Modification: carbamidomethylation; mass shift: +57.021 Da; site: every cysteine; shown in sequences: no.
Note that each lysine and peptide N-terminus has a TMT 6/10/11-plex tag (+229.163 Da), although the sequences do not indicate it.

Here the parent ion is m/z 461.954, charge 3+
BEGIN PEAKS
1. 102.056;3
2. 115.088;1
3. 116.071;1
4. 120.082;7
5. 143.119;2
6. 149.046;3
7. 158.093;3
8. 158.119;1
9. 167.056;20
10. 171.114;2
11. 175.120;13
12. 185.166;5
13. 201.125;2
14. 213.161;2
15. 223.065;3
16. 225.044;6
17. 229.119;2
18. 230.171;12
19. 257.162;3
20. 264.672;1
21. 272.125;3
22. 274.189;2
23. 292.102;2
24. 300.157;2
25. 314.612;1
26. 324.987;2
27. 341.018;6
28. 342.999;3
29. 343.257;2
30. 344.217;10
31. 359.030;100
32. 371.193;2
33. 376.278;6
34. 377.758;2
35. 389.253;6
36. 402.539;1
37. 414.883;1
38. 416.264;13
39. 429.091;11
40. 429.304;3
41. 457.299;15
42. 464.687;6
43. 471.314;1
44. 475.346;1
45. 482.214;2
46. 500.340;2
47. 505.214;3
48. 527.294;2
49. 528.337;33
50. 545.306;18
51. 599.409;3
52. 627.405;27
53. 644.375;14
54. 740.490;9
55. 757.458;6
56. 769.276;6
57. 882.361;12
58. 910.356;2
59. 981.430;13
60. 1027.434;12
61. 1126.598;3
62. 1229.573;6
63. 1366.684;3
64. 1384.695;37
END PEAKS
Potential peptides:
- NLAVLVEAAVR (prob. 99%)
PTMs: only the fixed ones; Molecular formula: C59[13C]4H111N16[15N]O17; Monoisotopic mass: 1382.8448 Da; Backbone bonds with an ion: 9 of 10; Protein: HPr kinase/phosphorylase (hprK, Q0KEN8); Position in protein: 277-287; Taxon: Cupriavidus necator; Observed mass: 1382.840 Da; Order not shown by the fragments: none
What each peak is: 175.120: y1 +R; 274.189: y2 +V; 416.264: y4 +AA; 545.306: y5 +E; 644.375: y6 +V; 757.458: y7 +L; 344.217: b1 +N; 457.299: b2 +L; 528.337: b3 +A; 627.405: b4 +V; 740.490: b5 +L; 158.093: y1-NH3; 257.162: y2-NH3; 527.294: y5-H2O; 429.304: a2; 500.340: a3; 599.409: a4; 272.125: internal-EAA; 300.157: internal-VEA; 371.193: internal-VEAA; 102.056: immonium E; 230.171: tag ion

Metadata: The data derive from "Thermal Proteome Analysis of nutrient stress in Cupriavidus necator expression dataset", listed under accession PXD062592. Sample species: Cupriavidus necator H16. Sample details: strain: H16; material: cells. The protein sample was treated with trypsin for digestion. MS/MS acquired on Q Exactive. Note that fragments of known charge are reported as if singly charged.